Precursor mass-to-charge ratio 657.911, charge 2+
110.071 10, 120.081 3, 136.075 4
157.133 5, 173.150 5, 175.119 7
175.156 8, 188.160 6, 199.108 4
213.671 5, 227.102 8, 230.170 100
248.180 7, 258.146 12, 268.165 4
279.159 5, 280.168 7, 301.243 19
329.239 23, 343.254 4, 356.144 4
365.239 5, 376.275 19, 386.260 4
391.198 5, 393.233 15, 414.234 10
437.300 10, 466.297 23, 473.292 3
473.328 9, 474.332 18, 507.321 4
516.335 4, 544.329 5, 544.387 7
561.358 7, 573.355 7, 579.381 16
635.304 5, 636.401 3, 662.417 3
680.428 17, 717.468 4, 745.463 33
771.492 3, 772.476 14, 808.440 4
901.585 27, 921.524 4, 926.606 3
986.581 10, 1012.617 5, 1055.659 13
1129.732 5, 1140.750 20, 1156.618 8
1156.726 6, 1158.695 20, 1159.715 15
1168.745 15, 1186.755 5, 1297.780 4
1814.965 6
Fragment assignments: 414.234 = y4; 771.492 = y5; 986.581 = y8; 329.239 = b1; 386.260 = b2; 473.292 = b3; 544.329 = b4; 901.585 = b5; 1055.659 = b7; 1168.745 = b8; 301.243 = a1; 516.335 = a4; 1140.750 = a8; 230.170 = cleaved tag
Top candidate: [+229.1629]-VGSAK[+229.1629]PGLQ
Chance of being right: 99%
PTMs: a TMT 6/10/11-plex tag on the N-terminus and a TMT 6/10/11-plex tag on K5; Molecular formula: C53[13C]8H105N13[15N]2O16; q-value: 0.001; Protein match: Carbonic anhydrase 2 (CA2, P00918); Residues: 149-157; Observed mass: 1313.807 Da; Termini: one end was not made by the enzyme; Order not fixed by the main ion series: P6-G7

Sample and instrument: Origin (species): Homo sapiens. The sample: material: esophageal biopsy; multiplexed: Barrett's esophagus, paired adjacent normal and non-Barrett's control biopsies. Peptides were produced with trypsin as the protease. Instrument: Q Exactive HF-X. Note that fragments of known charge are reported as if singly charged.